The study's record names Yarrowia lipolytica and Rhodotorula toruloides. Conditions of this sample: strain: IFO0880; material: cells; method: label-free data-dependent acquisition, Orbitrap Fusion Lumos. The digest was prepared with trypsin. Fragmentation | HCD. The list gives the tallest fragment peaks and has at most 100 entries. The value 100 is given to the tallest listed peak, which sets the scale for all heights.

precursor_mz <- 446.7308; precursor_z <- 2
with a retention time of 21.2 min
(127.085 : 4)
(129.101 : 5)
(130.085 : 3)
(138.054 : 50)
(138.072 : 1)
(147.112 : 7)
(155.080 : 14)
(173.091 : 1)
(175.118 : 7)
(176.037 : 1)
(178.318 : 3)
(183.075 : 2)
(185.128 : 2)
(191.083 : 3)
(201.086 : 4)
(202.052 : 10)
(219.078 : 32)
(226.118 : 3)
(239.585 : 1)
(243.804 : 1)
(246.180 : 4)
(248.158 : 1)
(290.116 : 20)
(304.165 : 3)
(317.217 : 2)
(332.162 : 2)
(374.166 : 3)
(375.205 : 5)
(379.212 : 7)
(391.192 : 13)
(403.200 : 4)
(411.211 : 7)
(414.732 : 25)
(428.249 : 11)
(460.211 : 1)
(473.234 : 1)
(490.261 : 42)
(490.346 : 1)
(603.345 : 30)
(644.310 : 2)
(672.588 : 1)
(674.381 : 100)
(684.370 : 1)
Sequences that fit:
1. AM[Oxidation]AIVSER [almost certain]
PTMs: oxidation on M2 | Chemical formula: C36H65N11O13S | Precursor error: -1.5 ppm | Share of listed intensity explained: 73% | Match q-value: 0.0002 | Measured neutral mass: 891.447 Da | Residues the ladder does not order: S6-E7
Fragment assignments: 674.381: y(6), 490.261: y(4), 219.078: b(2), 603.345: y(5), 414.732: precursor-64^2+, 290.116: b(3), 155.080: b(2)-64, 391.192: y(3), 175.118: y(1), 411.211: y(7)^2+, 379.212: y(7)-64^2+, 375.205: a(4), 403.200: b(4), 226.118: b(3)-64, 374.166: y(3)-17, 191.083: a(2), 332.162: internal M[Oxidation]AI, 185.128: internal AI, 473.234: y(4)-17